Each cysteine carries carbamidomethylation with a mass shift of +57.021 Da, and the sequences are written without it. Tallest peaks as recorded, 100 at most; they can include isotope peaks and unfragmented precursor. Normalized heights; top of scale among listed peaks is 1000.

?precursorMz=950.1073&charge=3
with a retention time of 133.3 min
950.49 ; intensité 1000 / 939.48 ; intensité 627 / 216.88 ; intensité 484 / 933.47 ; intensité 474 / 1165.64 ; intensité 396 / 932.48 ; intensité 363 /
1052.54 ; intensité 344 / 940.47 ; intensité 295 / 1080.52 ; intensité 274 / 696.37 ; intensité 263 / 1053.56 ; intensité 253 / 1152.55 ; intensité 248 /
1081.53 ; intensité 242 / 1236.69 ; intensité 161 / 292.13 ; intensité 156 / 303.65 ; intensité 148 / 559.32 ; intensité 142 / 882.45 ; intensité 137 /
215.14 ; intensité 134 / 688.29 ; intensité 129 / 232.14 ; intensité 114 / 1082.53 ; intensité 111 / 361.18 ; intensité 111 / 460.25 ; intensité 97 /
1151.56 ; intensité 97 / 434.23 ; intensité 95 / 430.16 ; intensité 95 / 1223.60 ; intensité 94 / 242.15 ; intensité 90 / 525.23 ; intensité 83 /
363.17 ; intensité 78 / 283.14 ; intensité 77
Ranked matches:
1. TSSGNWYYFGNDGYALIGWHVVEGR (prob. 90%)
Mods: none | Molecular formula: C132H178N34O38 | Calculated mass: 2847.3041 Da | Mass error: -1.4 ppm | Explained intensity: 30% | Residues the ladder does not order: T1-Y14, G24-R25
Annotation:
232.14: y2
292.13: internal GYA
361.18: y3
460.25: y4
559.32: y5
696.37: y6
882.45: y7
939.48: y8
1165.64: y10
1236.69: y11

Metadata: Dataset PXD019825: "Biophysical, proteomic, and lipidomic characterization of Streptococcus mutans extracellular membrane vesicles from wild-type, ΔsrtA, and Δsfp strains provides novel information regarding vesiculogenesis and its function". The material is from Streptococcus mutans serotype C. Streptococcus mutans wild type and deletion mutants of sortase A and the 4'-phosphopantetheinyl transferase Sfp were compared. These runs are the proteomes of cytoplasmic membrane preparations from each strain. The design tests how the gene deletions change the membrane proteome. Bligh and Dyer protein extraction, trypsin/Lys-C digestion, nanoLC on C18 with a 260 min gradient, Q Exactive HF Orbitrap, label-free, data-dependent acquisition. Recorded for this sample: material: cytoplasmic membrane; medium: Terleckyj defined medium; genotype: srtA deletion. Digestion protease: trypsin. Acquisition was done on Q Exactive HF.